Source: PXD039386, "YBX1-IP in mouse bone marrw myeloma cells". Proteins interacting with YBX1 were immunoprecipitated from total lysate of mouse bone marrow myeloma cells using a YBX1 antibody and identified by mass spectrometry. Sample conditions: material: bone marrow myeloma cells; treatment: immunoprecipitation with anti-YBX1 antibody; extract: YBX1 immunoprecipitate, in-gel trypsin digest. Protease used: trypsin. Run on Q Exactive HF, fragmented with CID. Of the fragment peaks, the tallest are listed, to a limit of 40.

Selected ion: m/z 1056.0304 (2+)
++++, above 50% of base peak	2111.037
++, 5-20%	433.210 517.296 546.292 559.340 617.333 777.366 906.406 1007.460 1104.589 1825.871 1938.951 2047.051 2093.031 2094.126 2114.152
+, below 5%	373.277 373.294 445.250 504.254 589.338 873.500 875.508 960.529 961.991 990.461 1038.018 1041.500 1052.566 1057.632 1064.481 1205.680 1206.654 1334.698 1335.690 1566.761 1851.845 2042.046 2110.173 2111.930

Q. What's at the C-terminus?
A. Lysine [K].

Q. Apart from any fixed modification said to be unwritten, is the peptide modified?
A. Yes, it carries oxidation on M4 and carbamidomethylation on C7.

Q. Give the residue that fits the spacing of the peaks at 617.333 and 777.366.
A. The residue mass of cysteine (C) with carbamidomethylation is 160.031, which matches the gap of 160.033.

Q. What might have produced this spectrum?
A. TALM(+15.99)LAC(+57.02)ETGSSNTVDALIK, 99%

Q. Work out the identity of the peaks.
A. 373.277 y3, 433.210 b4, 445.250 int. ALM(+15.99)L, 546.292 b5, 559.340 y5, 589.338 a6, 617.333 b6, 777.366 b7, 873.500 y8, 906.406 b8, 960.529 y9, 1007.460 b9, 1064.481 b10, 1104.589 y11, 1334.698 y13, 1825.871 y17, 1851.845 b18, 1938.951 y18, 2111.037 precursor

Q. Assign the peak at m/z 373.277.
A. m/z 373.277 = y3; the last 3 residues (LIK), charge 1+.

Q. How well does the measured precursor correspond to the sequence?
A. Calculated m/z 1056.0216 implies an error of +8.4 ppm.

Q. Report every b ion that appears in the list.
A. b4, b5, b6, b7, b8, b9, b10 and b18.